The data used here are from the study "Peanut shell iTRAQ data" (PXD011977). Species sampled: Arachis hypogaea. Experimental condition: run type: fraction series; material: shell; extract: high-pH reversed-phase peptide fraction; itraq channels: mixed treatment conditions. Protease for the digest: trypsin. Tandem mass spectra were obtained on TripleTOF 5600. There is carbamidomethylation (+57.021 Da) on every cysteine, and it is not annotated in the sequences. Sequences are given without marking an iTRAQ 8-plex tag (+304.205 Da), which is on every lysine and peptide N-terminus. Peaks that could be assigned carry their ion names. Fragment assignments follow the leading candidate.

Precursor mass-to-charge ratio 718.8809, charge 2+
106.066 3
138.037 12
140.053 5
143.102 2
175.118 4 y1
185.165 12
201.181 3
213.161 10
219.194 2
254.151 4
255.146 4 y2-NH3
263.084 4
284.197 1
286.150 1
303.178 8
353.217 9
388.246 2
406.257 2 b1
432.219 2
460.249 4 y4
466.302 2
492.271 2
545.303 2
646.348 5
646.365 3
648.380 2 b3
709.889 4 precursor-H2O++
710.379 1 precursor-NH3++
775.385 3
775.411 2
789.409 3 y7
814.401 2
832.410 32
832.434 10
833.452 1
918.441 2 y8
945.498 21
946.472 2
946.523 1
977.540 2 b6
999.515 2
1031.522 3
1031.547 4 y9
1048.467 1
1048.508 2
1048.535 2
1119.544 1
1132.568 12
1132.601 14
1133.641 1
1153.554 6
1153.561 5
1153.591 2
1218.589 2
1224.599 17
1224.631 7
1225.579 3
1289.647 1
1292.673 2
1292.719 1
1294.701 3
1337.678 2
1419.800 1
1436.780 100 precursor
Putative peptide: TLESLETSPR
Conf.: 90%
Modifications: only the fixed ones
Elemental formula: C54[13C]7H105N16[15N]O22
Theoretical neutral mass: 1435.7825 Da
Mass error: -24.5 ppm
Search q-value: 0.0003
Taxon: Arachis hypogaea
Order not shown by the fragments: S4-E6, T7-P9